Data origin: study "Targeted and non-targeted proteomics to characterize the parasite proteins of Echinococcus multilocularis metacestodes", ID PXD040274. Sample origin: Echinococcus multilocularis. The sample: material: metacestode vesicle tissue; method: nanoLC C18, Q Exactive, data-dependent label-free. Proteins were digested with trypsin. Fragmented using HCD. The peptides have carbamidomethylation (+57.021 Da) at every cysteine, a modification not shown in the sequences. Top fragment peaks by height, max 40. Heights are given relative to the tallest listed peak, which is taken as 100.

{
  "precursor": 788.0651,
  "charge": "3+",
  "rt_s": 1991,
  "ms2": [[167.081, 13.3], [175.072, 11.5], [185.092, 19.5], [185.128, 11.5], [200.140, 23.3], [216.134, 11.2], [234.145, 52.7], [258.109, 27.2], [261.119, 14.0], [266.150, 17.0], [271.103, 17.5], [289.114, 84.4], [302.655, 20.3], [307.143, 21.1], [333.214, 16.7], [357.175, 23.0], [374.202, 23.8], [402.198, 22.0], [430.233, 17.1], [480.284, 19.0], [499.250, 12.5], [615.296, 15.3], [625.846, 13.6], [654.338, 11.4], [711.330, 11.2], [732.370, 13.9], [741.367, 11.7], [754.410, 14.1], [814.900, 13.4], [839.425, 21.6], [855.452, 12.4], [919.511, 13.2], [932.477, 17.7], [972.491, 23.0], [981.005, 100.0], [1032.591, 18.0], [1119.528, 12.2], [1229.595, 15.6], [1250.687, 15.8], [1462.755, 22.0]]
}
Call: SSNLPSVTNPDGLREDTVFVSK, probable, 90%
Modified residues: none; Chemical formula: C101H164N28O37; Calculated mass: 2361.1812 Da; Precursor mass error: -3.3 ppm; Cleavages seen: 10 of 21; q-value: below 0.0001; Protein match: RNA binding protein EWS (EmuJ_001020700, A0A068YD99); Protein's organism: Echinococcus multilocularis; Observed mass: 2361.173 Da; Residues whose order the peaks leave open: S6-V7, T8-N9, P10-D11, G12-V18, S21-K22
Peak assignments:
int(PS-H2O): 167.081
b2: 175.072
int(PS): 185.092
y2-H2O: 216.134
y2: 234.145
a3: 261.119
b3-H2O: 271.103
b3: 289.114
y3: 333.214
a4: 374.202
b4: 402.198
y4: 480.284
b5: 499.250
y11^2: 625.846
y15^2: 839.425
y17^2: 932.477
y18-NH3^2: 972.491
y18^2: 981.005
y11: 1250.687
y13: 1462.755
Probably mixed in: ADAVVFDAVADAPDAK [z=2] - b3 258.109, b4 357.175, y4 430.233, y11 1119.528